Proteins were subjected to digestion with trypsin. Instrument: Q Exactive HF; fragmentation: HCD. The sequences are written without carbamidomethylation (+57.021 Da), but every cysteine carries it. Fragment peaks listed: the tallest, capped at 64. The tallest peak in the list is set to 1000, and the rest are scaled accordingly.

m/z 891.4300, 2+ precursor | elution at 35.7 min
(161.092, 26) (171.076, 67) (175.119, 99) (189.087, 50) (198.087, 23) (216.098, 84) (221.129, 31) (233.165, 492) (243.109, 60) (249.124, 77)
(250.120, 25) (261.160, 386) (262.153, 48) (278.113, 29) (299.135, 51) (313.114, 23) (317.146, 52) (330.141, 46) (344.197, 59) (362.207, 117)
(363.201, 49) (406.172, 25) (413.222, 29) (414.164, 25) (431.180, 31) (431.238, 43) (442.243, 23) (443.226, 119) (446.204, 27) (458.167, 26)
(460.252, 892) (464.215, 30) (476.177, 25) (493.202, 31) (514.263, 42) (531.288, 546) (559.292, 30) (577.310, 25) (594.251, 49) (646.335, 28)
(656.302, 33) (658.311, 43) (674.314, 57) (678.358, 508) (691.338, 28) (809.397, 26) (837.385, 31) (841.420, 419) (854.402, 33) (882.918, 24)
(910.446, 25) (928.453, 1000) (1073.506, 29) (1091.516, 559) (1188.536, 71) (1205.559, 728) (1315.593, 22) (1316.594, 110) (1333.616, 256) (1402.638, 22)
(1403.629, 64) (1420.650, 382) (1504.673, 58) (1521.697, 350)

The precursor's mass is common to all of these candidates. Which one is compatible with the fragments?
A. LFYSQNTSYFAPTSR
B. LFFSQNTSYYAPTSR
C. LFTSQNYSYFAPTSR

Answer: C
Count of matched b and y ions: 11 for A, 7 for B and 17 for C.

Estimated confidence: high
Fragment matches:
* 161.09 = TS-CO internal
* 171.08 = TS-H2O internal
* 175.12 = y1
* 189.09 = TS internal
* 198.09 = SQ-H2O internal
* 216.10 = SQ internal
* 221.13 = FT-CO internal
* 233.17 = a2
* 243.11 = QN internal
* 249.12 = FT internal
* 250.12 = NY-CO internal
* 261.16 = b2
* 262.15 = y2
* 278.11 = NY internal
* 299.14 = TSQ-H2O internal
* 317.15 = TSQ internal
* 330.14 = SQN internal
* 344.20 = b3-H2O
* 362.21 = b3
* 363.20 = y3
* 406.17 = QNY internal
* 414.16 = YSY internal
* 442.24 = y4-H2O
* 443.23 = y4-NH3
* 460.25 = y4
* 464.22 = FTSQ internal
* 493.20 = SQNY internal
* 514.26 = y5-NH3
* 531.29 = y5
* 559.29 = b5-H2O
* 658.31 = y11-H2O^2+
* 674.31 = b6-NH3
* 678.36 = y6
* 691.34 = b6
* 837.39 = b7-NH3
* 841.42 = y7
* 854.40 = b7
* 882.92 = precursor-NH3^2+
* 910.45 = y8-H2O
* 928.45 = y8
* 1073.51 = y9-H2O
* 1091.52 = y9
* 1188.54 = y10-NH3
* 1205.56 = y10
* 1316.59 = y11-NH3
* 1333.62 = y11
* 1402.64 = b12-NH3
* 1403.63 = y12-NH3
* 1420.65 = y12
* 1504.67 = y13-NH3
* 1521.70 = y13